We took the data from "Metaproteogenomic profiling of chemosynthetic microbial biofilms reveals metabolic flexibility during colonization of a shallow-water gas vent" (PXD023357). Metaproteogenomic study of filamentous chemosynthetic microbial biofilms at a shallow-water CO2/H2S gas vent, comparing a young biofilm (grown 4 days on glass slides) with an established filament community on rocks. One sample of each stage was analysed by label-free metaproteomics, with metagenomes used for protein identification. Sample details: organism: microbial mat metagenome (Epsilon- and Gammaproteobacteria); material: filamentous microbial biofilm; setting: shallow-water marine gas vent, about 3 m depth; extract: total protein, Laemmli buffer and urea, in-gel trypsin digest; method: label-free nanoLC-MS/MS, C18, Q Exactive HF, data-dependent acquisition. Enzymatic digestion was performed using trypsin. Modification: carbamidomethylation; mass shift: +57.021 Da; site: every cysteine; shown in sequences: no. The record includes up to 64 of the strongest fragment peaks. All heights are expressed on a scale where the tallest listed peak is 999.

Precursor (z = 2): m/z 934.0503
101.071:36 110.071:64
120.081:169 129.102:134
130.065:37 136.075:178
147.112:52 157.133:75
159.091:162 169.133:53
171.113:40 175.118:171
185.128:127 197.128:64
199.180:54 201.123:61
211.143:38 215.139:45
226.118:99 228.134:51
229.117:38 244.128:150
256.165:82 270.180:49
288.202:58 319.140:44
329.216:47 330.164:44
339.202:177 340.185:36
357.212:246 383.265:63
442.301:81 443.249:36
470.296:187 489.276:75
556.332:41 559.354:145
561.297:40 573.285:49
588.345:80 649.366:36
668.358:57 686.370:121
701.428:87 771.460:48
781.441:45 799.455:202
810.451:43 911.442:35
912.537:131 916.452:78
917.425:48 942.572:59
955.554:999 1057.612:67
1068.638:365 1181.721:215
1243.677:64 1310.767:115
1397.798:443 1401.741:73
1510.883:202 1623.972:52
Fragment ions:
157.133  internal LA-CO
171.113  internal VA
175.118  y1
185.128  internal LA
197.128  internal IT-H2O
201.123  internal IS
211.143  internal IP
215.139  internal IT
226.118  b2-H2O
244.128  b2
329.216  a3
330.164  internal ISE
339.202  b3-H2O
340.185  b3-NH3
357.212  b3
442.301  a4
443.249  internal LISE
470.296  b4
559.354  y5
668.358  b6-H2O
686.370  b6
771.460  a7
781.441  b7-H2O
799.455  b7
912.537  b8
955.554  y9
1068.638  y10
1181.721  y11
1310.767  y12
1397.798  y13
1510.883  y14
1623.972  y15
Suggested sequence: DKLISEIIPLADVAITR - 0.99
Formula: C84H147N21O26
Calculated monoisotopic mass: 1866.0826 Da
Precursor mass error: +1.8 ppm
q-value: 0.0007
Precursor neutral mass: 1866.086 Da
Residues whose order the peaks leave open: D1-K2, P9-D12, V13-T16